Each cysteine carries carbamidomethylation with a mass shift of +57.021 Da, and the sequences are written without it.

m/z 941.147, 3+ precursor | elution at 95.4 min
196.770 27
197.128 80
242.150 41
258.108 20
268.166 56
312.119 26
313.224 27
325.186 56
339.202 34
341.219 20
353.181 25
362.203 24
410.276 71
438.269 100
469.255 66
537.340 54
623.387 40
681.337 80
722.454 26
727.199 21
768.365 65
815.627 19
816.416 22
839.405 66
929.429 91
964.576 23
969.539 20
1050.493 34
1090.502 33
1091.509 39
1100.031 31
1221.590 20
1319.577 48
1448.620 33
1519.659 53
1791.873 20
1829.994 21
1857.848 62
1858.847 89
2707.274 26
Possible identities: {"GKPVAGIVIEPIQAEGGDNHASPDFFR": 0.90}
Formula: C126H193N35O39 | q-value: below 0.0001 | Protein: 4-aminobutyrate aminotransferase, mitochondrial (abat, A0A8C4DWV3) | Location: 291-317 | Taxon: Dicentrarchus labrax | Observed mass: 2820.419 Da | Order not shown by the fragments: G1-I7, I9-E10, P11-Q13, G16-D18, N19-H20, P23-D24, F25-R27
Fragment assignments: [(469.26, "y3"), (681.34, "y5"), (768.37, "y6"), (839.41, "y7"), (1090.50, "y9"), (1319.58, "y12"), (1448.62, "y13"), (1519.66, "y14"), (1857.85, "y17"), (929.43, "y17 2+"), (1050.49, "y19 2+"), (1100.03, "y20 2+"), (623.39, "b7"), (722.45, "b8"), (964.58, "b10"), (1091.51, "y20-NH3 2+"), (197.13, "PV internal"), (242.15, "IQ internal"), (258.11, "AEG internal"), (268.17, "PVA internal"), (325.19, "PVAG internal"), (339.20, "PIQ internal"), (341.22, "VAGI internal"), (438.27, "PVAGI internal"), (537.34, "PVAGIV internal"), (1858.85, "y17 13C")]

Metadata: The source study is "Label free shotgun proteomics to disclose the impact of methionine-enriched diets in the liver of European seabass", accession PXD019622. Species: Dicentrarchus labrax. Sample conditions: material: liver; time: 85 days of feeding. Proteins were subjected to digestion with trypsin. Analysis was carried out on Q Exactive.